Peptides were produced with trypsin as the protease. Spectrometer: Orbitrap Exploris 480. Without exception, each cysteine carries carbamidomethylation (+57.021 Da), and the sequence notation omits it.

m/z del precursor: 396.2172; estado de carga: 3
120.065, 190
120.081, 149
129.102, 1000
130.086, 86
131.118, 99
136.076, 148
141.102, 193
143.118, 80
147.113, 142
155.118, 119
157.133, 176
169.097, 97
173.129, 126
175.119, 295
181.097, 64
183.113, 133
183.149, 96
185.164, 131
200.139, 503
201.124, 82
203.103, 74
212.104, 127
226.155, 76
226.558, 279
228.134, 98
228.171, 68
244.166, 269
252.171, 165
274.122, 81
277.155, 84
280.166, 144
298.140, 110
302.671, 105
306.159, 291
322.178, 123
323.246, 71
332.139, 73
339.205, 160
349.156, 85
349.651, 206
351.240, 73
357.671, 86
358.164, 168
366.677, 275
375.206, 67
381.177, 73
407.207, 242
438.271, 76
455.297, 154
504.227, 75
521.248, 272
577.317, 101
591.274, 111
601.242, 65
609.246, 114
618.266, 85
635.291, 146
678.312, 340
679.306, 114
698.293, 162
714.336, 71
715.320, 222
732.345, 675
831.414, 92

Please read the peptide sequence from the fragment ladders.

Neutral mass 1185.630 Da (precursor m/z 396.2172, 3+).

y ions read from the C-terminal end; the starting point is water plus a proton (19.018):
y1 175.119: +156.101 = R
y2 306.159: +131.040 = M
y3 407.207: +101.048 = T
y4 521.248: +114.041 = N
y5 635.291: +114.043 = N
y6 732.345: +97.054 = P
y7 831.414: +99.069 = V
The whole peptide (MH+) lies 355.22 above the last y ion, matching a stretch of undetermined residues

b ions, from the N-terminus, starting at a proton (1.007):
b2 228.134: +227.127 = tentatively A + R, or L/I + N, or Q + V, order unknown
b4 455.297: +227.163 = tentatively K + V, order unknown

Between the cleavages of b 228.134 and y 831.414, by the precursor mass: 128.10 = K

Result: <gap 227.127>KVPNNTMR, incomplete where a mass is shown.

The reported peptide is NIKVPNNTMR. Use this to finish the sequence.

Gap 227.127 -> NI (227.127)
The peptide's calculated mass is 1185.629 Da.

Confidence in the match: 99%
Fragment ions: 175.119 y1 | 306.159 y2 | 407.207 y3 | 521.248 y4 | 635.291 y5 | 732.345 y6 | 366.677 y6 2+ | 831.414 y7 | 228.134 b2 | 455.297 b4 | 504.227 y4-NH3 | 618.266 y5-NH3 | 714.336 y6-H2O | 715.320 y6-NH3 | 357.671 y6-H2O 2+ | 358.164 y6-NH3 2+ | 339.205 b3-NH3 | 438.271 b4-NH3 | 200.139 a2